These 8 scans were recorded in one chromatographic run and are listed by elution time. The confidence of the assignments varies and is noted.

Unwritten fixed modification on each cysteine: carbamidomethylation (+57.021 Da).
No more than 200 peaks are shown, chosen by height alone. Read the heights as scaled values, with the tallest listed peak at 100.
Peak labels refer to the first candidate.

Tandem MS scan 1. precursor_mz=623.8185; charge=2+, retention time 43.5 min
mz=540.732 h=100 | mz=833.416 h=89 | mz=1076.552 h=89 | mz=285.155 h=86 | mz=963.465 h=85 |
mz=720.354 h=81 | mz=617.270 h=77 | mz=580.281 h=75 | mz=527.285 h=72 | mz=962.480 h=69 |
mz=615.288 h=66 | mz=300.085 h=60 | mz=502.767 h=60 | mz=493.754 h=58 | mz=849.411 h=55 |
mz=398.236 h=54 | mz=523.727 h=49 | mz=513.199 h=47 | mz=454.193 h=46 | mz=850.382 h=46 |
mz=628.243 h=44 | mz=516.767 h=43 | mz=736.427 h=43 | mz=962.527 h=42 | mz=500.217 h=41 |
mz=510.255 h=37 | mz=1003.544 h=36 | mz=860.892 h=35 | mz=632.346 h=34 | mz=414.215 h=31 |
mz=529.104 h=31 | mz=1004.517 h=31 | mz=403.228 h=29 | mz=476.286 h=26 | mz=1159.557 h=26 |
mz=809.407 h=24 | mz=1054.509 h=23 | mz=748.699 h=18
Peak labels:
y4	476.286
y6	720.354
y7	849.411
y8	962.480
b3	285.155
b4	398.236
b5	527.285
b5-17	510.255
b10-18	1054.509
What it could be:
1. NGILEEDSITR | 0.90
Elemental formula: C51H87N15O21 | Neutral mass: 1245.622 Da

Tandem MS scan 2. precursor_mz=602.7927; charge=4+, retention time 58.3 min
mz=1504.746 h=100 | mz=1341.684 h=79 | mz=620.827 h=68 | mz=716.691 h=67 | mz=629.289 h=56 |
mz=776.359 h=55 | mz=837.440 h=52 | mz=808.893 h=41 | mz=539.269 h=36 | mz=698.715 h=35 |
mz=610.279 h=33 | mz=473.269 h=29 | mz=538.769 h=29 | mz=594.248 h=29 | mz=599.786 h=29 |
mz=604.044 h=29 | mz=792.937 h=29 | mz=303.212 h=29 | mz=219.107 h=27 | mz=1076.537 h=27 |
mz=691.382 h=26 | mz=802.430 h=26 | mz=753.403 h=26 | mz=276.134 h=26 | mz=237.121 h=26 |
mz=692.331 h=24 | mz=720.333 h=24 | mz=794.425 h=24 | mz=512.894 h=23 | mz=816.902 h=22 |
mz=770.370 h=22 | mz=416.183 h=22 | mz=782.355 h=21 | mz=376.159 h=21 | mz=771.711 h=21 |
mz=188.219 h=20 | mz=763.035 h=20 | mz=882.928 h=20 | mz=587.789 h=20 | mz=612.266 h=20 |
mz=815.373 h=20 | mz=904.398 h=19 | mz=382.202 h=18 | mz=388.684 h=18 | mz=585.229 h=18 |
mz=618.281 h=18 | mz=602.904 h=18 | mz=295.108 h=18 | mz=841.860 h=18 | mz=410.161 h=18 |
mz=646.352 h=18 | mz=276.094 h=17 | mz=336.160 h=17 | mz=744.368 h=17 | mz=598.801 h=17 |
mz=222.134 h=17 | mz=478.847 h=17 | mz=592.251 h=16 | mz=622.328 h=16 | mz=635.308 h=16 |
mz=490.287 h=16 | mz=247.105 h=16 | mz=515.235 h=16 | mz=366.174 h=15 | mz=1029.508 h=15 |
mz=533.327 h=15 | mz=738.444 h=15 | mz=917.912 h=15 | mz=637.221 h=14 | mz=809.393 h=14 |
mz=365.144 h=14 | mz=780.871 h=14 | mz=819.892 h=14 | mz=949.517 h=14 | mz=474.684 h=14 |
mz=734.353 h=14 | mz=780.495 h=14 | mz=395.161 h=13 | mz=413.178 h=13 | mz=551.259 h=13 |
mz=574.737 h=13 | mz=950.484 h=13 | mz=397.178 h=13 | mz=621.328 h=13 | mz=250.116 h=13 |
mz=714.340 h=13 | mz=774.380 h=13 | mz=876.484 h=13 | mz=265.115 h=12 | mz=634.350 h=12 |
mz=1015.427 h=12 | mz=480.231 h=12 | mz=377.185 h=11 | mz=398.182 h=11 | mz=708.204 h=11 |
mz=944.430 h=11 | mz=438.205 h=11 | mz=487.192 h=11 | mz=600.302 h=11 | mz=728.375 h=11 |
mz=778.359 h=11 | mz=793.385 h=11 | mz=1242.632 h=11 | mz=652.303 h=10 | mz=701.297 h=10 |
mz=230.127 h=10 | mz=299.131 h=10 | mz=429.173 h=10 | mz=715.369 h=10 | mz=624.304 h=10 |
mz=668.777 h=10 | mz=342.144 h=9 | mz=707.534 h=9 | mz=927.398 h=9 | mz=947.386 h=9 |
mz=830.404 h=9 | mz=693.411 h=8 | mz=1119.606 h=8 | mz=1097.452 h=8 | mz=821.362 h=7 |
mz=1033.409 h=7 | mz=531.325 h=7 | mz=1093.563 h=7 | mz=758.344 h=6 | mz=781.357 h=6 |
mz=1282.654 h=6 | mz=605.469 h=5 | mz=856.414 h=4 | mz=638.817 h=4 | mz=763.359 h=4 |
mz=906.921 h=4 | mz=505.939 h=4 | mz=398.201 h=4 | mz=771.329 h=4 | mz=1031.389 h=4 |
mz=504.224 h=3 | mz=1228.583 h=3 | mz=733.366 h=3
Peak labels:
y7	837.440
y9	1093.563
y10^2	620.827
y11	1341.684
y12	1504.746
y13^2	816.902
y19^3	774.380
b6	629.289
b7	776.359
b7^2	388.684
y4-17	473.269
y9-17	1076.537
y9-17^2	538.769
y12-17^2	744.368
b4-18	382.202
b6-17	612.266
b7-18	758.344
internal-TFQ	377.185
internal-FQQF	551.259
y9-17^2 isotope	539.269
y10^2 isotope	621.328
What it could be:
1. SSKPDNFQYTFQQFAENTKK | 0.90
Elemental formula: C108H158N28O35 | Neutral mass: 2407.142 Da

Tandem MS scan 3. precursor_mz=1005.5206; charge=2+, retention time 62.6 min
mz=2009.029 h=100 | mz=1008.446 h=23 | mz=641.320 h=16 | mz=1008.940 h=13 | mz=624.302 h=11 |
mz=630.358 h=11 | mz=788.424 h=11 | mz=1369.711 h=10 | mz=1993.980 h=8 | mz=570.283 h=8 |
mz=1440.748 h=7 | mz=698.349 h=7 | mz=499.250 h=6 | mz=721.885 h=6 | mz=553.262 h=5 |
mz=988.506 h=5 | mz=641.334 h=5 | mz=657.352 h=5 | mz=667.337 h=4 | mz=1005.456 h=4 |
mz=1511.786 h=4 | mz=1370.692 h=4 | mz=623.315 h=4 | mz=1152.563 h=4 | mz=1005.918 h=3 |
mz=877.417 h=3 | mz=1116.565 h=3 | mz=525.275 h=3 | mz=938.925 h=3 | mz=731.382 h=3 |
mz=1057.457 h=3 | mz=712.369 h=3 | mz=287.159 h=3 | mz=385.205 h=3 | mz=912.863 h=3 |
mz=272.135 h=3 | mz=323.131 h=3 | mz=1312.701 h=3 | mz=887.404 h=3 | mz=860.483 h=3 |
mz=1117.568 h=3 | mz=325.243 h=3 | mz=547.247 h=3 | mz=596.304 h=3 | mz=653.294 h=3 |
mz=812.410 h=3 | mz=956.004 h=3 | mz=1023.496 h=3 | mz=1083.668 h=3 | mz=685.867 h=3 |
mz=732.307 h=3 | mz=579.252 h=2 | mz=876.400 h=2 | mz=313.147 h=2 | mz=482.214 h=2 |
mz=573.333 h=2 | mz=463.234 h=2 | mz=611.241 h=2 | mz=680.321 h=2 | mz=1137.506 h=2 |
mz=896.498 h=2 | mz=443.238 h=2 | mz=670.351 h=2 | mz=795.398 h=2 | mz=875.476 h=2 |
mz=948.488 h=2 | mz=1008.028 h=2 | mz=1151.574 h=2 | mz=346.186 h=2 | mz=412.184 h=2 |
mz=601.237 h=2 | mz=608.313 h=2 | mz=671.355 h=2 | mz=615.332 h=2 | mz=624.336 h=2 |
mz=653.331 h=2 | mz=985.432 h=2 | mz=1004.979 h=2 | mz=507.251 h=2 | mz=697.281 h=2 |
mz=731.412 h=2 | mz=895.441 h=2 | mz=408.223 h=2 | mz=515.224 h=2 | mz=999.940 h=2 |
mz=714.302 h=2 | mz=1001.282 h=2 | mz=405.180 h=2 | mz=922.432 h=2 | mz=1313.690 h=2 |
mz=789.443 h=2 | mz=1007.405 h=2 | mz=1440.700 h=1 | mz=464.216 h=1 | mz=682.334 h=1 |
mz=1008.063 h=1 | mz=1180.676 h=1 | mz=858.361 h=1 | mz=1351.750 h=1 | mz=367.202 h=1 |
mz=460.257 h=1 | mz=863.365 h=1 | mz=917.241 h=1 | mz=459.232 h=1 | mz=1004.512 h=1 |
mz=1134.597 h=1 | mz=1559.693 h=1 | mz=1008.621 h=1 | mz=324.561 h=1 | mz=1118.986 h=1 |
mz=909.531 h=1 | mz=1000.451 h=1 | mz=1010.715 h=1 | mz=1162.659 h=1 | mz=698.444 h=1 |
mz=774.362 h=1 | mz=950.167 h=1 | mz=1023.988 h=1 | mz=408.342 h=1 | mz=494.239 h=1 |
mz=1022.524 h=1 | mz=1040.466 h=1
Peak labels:
y4	460.257
y5	573.333
y6	630.358
y7	731.412
y8	788.424
y10	988.506
y11	1116.565
y12^2	608.313
y13	1312.701
y14	1369.711
y15	1440.748
y16	1511.786
y20^2	948.488
b5	499.250
b6	570.283
b7	641.320
b8	698.349
b9	795.398
b11	1022.524
b12	1151.574
y15-17^2	712.369
b6-17	553.262
b7-18	623.315
b7-17	624.302
a8	670.351
y11 isotope	1117.568
What it could be:
1. NAAELAAGPVQEAGTGIGDIR | 0.99
Elemental formula: C84H140N26O31 | Neutral mass: 2009.027 Da

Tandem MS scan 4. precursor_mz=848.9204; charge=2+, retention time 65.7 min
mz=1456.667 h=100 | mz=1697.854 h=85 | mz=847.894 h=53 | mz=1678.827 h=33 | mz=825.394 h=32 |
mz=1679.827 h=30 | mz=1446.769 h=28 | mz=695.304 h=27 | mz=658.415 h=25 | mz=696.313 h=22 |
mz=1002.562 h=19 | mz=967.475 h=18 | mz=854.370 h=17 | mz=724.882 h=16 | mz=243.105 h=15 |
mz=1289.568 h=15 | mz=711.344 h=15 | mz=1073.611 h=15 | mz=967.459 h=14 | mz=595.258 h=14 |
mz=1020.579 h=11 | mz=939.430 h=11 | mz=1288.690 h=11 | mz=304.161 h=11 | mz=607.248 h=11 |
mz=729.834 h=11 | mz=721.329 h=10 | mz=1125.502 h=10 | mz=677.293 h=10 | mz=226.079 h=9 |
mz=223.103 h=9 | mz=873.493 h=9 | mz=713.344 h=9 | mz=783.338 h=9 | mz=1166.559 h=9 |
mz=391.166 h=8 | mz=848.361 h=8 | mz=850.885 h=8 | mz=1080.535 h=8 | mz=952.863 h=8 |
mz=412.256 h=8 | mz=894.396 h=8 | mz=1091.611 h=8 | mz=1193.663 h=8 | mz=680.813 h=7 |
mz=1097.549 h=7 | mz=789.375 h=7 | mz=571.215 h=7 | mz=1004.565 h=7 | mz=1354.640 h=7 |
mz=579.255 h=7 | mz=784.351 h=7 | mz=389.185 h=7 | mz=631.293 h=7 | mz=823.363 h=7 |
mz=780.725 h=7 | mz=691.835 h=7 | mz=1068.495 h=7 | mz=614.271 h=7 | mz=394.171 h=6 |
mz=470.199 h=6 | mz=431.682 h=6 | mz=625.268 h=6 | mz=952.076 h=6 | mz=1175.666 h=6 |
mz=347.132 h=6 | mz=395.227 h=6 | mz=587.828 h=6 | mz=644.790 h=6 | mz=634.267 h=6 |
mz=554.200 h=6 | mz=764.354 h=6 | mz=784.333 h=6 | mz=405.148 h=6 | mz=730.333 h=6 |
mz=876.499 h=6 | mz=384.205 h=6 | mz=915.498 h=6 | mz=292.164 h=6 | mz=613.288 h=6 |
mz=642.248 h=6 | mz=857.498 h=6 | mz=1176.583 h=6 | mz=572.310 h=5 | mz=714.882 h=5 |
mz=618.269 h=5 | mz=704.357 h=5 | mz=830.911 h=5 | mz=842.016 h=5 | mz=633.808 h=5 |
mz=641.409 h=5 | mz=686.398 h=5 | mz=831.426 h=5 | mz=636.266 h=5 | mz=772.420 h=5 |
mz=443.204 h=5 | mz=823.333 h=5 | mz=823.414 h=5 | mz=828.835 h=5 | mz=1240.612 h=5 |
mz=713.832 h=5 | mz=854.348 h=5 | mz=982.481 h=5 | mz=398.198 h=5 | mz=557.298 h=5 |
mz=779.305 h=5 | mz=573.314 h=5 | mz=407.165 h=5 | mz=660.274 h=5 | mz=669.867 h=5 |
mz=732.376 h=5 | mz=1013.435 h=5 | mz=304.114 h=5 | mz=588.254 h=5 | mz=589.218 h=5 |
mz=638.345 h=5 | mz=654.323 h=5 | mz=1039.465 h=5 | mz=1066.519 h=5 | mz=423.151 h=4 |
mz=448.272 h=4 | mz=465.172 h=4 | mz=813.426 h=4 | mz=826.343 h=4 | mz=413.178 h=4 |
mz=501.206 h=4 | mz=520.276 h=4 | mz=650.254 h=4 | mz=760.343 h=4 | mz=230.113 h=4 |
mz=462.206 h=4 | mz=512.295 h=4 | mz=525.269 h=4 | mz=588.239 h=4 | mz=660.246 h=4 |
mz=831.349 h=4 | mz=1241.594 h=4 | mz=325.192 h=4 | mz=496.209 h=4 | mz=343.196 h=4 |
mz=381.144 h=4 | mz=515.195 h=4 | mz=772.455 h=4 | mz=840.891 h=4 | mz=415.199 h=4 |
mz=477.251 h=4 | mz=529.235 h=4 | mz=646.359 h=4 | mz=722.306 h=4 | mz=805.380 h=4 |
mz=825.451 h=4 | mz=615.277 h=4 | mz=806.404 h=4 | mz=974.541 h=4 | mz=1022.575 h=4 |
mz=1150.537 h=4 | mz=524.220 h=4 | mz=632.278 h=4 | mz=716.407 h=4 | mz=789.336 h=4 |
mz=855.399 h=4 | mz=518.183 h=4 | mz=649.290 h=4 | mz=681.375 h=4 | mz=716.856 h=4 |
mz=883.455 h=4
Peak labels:
y6	783.338
y7	854.370
y8	967.459
y9	1066.519
y12	1354.640
b3	230.113
b4	343.196
b7	631.293
b7-18	613.288
b7-17	614.271
b8-17	713.344
b9-18	825.451
b7-17 isotope	615.277
What it could be:
1. SAAISNSVLASGDWYR | 0.90
Elemental formula: C74H113N21O25 | Neutral mass: 1695.826 Da

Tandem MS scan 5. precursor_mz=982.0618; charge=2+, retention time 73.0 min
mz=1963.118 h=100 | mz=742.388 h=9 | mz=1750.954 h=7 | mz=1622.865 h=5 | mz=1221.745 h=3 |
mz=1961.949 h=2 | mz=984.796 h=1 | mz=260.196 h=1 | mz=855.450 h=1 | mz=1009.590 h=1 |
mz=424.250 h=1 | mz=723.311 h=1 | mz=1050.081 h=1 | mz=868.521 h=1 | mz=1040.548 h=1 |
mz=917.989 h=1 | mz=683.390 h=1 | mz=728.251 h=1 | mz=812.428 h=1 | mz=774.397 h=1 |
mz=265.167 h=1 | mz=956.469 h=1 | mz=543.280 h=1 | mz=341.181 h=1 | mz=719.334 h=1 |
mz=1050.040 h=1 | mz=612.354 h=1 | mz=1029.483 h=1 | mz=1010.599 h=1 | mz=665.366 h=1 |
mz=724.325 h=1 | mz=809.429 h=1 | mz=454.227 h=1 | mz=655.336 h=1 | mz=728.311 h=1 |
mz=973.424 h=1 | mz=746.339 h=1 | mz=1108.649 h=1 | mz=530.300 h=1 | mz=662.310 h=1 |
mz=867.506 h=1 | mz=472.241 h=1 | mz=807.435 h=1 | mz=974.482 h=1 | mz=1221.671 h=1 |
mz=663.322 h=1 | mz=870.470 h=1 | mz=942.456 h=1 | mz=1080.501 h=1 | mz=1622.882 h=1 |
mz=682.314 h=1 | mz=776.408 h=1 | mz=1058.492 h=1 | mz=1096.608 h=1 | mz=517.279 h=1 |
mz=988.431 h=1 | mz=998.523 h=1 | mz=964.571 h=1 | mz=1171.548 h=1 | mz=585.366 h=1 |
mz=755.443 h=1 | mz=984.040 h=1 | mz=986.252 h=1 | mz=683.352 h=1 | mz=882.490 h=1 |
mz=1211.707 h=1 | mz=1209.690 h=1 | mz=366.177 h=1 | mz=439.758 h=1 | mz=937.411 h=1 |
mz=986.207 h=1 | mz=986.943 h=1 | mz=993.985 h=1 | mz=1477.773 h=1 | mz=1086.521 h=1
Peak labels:
y4	517.279
y6	742.388
y9	1096.608
y10	1209.690
y15	1622.865
y16	1750.954
b7	683.390
b9	867.506
b11	1108.649
b12	1221.745
precursor	1963.118
What it could be:
1. VLKPGGMAILQIPQDLNR | 0.60
Neutral mass: 1962.109 Da

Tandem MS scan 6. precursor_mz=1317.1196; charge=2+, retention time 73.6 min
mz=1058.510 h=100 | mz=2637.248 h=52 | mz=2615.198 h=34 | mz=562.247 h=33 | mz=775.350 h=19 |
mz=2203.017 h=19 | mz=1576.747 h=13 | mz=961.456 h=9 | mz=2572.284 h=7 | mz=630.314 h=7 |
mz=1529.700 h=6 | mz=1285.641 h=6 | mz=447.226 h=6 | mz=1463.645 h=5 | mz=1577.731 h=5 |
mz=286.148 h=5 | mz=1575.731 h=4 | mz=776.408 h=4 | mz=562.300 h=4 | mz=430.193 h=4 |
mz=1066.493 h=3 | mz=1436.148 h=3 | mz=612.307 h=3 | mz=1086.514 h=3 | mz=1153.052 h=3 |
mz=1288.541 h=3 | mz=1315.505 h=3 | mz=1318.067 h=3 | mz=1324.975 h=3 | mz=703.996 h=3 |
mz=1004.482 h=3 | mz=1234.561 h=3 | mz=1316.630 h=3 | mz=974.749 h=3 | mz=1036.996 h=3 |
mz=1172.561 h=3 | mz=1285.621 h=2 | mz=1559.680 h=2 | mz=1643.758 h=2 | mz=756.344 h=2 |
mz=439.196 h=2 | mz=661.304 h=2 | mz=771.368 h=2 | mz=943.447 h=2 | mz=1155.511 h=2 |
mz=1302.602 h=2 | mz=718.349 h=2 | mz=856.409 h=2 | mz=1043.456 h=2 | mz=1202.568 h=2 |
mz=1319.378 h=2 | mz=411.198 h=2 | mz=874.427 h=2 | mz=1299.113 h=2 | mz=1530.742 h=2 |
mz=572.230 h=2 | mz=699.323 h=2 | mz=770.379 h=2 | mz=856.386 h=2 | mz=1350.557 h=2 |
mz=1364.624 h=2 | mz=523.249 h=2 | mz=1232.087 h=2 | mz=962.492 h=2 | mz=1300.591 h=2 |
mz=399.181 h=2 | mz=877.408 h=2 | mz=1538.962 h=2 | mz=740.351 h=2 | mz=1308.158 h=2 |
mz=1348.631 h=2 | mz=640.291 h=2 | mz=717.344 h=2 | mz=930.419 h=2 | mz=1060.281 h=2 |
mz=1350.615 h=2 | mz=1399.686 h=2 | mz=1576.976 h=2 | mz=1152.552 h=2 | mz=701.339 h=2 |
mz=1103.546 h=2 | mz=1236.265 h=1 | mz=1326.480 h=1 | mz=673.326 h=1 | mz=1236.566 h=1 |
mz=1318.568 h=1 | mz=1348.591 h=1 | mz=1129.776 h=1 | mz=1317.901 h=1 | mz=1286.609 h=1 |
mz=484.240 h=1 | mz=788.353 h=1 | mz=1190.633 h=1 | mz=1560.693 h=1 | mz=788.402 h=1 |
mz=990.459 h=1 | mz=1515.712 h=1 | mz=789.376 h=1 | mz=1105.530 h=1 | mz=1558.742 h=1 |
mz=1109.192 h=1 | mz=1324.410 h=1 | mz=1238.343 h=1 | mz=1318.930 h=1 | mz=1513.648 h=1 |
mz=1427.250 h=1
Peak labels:
y4	447.226
y5	562.247
y6	661.304
y7	775.350
y8	874.427
y9	961.456
y10	1058.510
y12	1285.641
y13	1399.686
y14	1530.742
y21^2	1066.493
y22	2203.017
y23^2	1152.552
b7	630.314
b8	717.344
b13	1234.561
b14	1348.591
b16	1575.731
y4-17	430.193
y8-18	856.409
y9-18	943.447
b5-18	484.240
b7-18	612.307
b8-18	699.323
b9-18	770.379
y23^2 isotope	1153.052
What it could be:
1. DLTTAGASASDIMNNIPSVNVDQDGK | 0.98
Elemental formula: C107H177N31O44S | Neutral mass: 2632.225 Da

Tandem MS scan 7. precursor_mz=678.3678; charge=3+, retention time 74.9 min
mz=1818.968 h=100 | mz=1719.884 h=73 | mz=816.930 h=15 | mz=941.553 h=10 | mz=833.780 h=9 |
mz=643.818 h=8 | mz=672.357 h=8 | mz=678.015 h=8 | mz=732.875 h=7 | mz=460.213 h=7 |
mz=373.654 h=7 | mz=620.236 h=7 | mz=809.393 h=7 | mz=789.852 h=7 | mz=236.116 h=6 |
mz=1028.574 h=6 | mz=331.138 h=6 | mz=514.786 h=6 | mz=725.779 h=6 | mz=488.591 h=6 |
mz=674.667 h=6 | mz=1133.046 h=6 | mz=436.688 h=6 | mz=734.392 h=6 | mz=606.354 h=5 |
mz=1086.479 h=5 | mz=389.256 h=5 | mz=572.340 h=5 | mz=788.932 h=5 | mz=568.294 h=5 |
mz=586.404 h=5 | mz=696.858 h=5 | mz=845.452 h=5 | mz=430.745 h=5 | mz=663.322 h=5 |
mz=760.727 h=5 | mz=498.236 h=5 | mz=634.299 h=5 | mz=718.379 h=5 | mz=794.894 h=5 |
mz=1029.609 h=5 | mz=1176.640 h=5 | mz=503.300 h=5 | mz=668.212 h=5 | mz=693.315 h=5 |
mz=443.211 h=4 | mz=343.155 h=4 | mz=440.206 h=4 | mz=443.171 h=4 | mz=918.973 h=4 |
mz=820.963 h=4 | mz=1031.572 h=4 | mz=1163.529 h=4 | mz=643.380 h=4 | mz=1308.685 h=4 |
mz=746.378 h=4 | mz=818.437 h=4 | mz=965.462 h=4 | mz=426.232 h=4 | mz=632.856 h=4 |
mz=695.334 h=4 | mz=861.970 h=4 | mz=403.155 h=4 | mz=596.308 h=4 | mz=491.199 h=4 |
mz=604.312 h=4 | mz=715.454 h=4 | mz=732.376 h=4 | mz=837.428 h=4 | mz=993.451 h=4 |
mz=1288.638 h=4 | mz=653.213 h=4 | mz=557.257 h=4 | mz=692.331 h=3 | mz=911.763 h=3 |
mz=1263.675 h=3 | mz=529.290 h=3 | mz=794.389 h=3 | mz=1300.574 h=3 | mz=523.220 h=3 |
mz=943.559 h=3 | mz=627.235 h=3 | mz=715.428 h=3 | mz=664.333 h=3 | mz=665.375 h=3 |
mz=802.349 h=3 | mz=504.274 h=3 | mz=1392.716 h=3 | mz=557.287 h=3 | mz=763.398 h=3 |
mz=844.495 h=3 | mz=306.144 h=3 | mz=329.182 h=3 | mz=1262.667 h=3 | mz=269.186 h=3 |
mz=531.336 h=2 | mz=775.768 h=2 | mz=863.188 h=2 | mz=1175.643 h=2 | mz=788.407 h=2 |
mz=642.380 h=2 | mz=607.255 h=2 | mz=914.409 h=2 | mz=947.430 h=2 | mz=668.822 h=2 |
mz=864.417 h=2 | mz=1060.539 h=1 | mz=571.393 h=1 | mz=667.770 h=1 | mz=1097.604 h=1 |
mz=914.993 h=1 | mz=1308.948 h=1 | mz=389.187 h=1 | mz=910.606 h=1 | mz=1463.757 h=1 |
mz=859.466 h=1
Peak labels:
y5	586.404
y6	715.454
y7	844.495
y8	941.553
y9	1028.574
y9^2	514.786
y10	1175.643
y11	1262.667
y14^2	788.407
y15^2	816.930
y16	1719.884
y17	1818.968
b7	642.380
precursor-18^3	672.357
internal-SGIA	329.182
y11 isotope	1263.675
What it could be:
1. TIVSGIAESFSPEEIIGKR | 0.99
Elemental formula: C90H149N23O30 | Neutral mass: 2032.082 Da

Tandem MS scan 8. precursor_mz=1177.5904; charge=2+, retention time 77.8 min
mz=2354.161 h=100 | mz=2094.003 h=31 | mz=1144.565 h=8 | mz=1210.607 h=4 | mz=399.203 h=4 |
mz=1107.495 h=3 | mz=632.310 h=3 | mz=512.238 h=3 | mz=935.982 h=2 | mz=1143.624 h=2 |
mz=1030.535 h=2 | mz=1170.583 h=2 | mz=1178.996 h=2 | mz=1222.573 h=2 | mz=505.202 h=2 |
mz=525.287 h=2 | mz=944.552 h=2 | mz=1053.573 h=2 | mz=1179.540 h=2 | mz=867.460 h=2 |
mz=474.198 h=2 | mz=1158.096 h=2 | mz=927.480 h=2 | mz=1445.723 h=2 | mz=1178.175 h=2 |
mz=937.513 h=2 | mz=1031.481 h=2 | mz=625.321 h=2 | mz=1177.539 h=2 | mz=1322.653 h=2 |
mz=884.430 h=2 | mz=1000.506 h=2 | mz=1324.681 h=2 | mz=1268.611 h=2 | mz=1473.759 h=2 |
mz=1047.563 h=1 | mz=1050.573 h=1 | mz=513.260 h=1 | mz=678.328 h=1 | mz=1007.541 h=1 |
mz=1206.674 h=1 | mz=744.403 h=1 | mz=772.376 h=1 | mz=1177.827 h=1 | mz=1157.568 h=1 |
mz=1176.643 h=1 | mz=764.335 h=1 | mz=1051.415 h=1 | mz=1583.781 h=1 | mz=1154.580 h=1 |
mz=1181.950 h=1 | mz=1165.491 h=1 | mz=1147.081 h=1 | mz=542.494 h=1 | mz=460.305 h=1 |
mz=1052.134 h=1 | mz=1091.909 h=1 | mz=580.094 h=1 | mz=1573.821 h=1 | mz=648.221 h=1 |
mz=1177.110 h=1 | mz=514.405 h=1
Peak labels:
y5	625.321
y8	937.513
y11	1210.607
y19	2094.003
b7	772.376
b9	1031.481
b10	1144.565
precursor	2354.161
internal-PGDEI	512.238
What it could be:
1. LFPGDEICVIGTDAQITEFTK | 0.90
Elemental formula: C105H164N24O35S | Neutral mass: 2353.166 Da

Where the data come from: This sample is of Flavobacterium johnsoniae origin. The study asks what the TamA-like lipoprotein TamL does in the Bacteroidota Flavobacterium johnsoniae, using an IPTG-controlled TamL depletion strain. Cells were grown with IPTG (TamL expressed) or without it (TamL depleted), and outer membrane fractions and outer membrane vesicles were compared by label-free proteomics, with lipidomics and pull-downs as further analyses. Experimental condition: medium: CYE medium. Cleavage enzyme: trypsin. The experiment used timsTOF Pro as its mass spectrometer.